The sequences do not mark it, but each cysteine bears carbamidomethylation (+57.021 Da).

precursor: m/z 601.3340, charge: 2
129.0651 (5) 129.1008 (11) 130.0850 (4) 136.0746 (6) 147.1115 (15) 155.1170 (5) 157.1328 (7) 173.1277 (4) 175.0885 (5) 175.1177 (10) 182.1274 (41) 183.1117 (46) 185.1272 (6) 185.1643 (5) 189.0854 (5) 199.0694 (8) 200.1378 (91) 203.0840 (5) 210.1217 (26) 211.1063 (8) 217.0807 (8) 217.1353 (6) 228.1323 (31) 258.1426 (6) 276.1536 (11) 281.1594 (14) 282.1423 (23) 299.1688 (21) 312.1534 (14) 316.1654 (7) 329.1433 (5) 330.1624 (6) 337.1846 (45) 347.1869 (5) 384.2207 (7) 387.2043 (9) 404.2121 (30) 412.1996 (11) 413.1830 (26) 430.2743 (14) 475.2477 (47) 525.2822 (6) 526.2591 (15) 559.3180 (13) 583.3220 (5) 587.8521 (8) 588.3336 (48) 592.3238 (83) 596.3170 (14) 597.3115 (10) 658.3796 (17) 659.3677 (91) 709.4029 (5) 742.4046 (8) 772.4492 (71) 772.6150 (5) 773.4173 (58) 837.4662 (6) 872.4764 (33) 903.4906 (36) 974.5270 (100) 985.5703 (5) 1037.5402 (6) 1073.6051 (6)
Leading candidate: QVAMLAIAGAEK
Assignment confidence: 0.99
Calculated monoisotopic mass: 1200.6536 Da
Cleavages seen: 11 of 11
Measured neutral mass: 1200.653 Da
Stretches of unproven order: none
Peak labels:
m/z 129.0651: int AG
m/z 129.1008: y1-18
m/z 130.0850: y1-17
m/z 147.1115: y1
m/z 157.1328: int LA-28
m/z 175.0885: int AM-28
m/z 185.1272: int LA
m/z 200.1378: a2
m/z 203.0840: int AM
m/z 210.1217: b2-18
m/z 211.1063: b2-17
m/z 228.1323: b2
m/z 258.1426: y2-18
m/z 276.1536: y2
m/z 281.1594: b3-18
m/z 282.1423: b3-17
m/z 299.1688: b3
m/z 316.1654: int AML
m/z 329.1433: int AGAE
m/z 330.1624: y3-17
m/z 347.1869: y3
m/z 387.2043: int AMLA
m/z 404.2121: y4
m/z 412.1996: b4-18
m/z 413.1830: b4-17
m/z 475.2477: y5
m/z 525.2822: b5-18
m/z 588.3336: y6
m/z 592.3238: prec-18(2+)
m/z 596.3170: b6-18
m/z 659.3677: y7
m/z 709.4029: b7-18
m/z 772.4492: y8
m/z 837.4662: b9-18
m/z 903.4906: y9
m/z 974.5270: y10
m/z 1037.5402: b11-18
m/z 1073.6051: y11

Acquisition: Proteolysis was carried out with trypsin. These are HCD spectra acquired on Orbitrap Exploris 480.